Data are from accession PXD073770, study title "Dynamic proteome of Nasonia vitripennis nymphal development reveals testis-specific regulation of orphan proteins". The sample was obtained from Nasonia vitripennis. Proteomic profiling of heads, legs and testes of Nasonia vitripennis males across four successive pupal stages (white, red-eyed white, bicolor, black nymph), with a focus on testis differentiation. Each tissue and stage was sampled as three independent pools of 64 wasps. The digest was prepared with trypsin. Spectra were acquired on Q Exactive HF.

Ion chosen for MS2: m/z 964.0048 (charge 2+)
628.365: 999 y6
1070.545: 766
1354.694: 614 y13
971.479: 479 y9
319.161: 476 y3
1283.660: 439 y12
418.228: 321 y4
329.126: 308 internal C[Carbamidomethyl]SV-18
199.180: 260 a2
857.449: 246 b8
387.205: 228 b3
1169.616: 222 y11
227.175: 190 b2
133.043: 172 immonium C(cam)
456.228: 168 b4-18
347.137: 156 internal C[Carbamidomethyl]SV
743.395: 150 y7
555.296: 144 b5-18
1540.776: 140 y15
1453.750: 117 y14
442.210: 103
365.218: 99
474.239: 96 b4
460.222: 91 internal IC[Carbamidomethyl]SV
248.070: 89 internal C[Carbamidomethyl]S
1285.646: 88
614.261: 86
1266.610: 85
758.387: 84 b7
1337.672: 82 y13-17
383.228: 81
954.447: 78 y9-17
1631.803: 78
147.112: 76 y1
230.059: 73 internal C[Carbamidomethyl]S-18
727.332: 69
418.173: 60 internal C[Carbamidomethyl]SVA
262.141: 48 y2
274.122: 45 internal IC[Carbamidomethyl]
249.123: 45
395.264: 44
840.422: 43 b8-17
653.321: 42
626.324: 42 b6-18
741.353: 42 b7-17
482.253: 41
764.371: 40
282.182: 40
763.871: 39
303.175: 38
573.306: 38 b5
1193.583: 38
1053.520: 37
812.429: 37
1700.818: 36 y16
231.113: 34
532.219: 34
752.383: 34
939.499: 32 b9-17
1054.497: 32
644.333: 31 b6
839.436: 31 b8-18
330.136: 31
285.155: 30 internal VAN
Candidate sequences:
1) LIC[Carbamidomethyl]SVANVVNNDPIVGDK (prob. 99%)
Molecular formula: C82H139N23O28S
Theoretical neutral mass: 1925.9881 Da
Mass error: +3.6 ppm
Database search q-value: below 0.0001
Precursor neutral mass: 1925.995 Da
Order taken from the database: P13-I14